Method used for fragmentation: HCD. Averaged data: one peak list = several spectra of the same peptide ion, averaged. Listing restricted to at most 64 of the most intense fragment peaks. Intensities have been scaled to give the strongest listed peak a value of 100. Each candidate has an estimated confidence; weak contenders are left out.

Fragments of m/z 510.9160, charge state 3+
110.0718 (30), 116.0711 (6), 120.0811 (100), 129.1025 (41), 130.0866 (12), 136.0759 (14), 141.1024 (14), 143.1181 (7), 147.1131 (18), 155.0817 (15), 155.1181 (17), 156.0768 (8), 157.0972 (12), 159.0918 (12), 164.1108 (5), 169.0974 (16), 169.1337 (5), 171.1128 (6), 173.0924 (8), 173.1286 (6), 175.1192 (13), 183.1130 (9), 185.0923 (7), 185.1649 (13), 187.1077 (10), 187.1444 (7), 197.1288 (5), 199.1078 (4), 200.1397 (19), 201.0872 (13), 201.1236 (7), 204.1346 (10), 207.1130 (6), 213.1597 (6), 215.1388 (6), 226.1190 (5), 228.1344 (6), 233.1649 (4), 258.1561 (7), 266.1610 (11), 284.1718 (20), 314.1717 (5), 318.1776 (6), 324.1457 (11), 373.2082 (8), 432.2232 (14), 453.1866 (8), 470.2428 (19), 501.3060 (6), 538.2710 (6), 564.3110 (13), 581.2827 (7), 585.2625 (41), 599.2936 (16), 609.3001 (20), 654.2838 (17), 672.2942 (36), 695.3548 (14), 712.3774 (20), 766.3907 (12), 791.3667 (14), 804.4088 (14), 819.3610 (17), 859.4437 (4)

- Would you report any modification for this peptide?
  None to report.

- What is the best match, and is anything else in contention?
  RTPDDSFLEWHK, 99%

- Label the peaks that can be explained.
  y1 147.1131, y2 284.1718, y4 599.2936, y5 712.3774, y6 859.4437, b2 258.1561, b5 585.2625, b6 672.2942, b7 819.3610, y1-H2O 129.1025, y1-NH3 130.0866, y2-H2O 266.1610, y4-H2O 581.2827, y5-NH3 695.3548, b6-H2O 654.2838, a7 791.3667, internal-TP-CO 171.1128, internal-TP 199.1078, internal-WH 324.1457, internal-EWH 453.1866, H immonium 110.0718, F immonium 120.0811, W immonium 159.0918

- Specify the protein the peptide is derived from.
  Bifunctional polymyxin resistance protein ArnA (arnA, P77398), residues 201 to 212.

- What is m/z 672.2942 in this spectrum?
  Peak at m/z 672.2942, assigned b6: the first 6 residues (RTPDDS), charge 1+.

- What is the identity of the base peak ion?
  m/z 120.0811 corresponds to F immonium, i.e. the immonium ion of phenylalanine.

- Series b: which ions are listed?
  b2, b5, b6 and b7.